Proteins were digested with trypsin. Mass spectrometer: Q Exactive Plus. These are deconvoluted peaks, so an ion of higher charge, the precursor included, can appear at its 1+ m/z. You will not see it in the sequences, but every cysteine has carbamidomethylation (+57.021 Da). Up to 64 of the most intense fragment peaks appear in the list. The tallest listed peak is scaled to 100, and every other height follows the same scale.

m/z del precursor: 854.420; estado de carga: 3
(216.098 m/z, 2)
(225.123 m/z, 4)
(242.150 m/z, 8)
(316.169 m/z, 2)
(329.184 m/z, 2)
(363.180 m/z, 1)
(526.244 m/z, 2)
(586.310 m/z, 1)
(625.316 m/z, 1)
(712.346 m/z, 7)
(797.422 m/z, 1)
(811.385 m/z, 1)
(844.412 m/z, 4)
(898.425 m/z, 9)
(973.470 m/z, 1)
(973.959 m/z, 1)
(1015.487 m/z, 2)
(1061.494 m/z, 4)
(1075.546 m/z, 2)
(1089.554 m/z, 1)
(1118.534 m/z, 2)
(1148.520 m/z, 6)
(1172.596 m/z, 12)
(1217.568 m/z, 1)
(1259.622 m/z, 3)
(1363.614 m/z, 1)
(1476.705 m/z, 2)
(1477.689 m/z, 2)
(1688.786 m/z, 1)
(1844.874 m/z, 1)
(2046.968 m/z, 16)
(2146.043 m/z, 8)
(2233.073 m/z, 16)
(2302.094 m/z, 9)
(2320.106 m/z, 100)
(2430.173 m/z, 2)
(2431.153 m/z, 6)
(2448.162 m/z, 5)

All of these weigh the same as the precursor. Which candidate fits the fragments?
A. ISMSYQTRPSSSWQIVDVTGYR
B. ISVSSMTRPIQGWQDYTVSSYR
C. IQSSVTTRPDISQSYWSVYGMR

IQSSVTTRPDISQSYWSVYGMR, candidate C.

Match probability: 0.99
Peaks accounted for:
ion	m/z
y(20)	2320.11
y(17)	2046.97
y(19)	2233.07
y(20)-H2O	2302.09
y(7)	898.43
b(2)	242.15
y(18)	2146.04
y(6)	712.35
y(21)-NH3	2431.15
y(9)	1148.52
y(21)	2448.16
b(2)-NH3	225.12
y(8)	1061.49
b(3)	329.18
y(4)	526.24
y(12)	1476.71
y(21)-H2O	2430.17
y(17)-NH3++	1015.49
int(QS)	216.10
y(5)	625.32
y(3)	363.18
y(14)	1688.79
y(16)++	973.47
y(15)	1844.87
y(11)	1363.61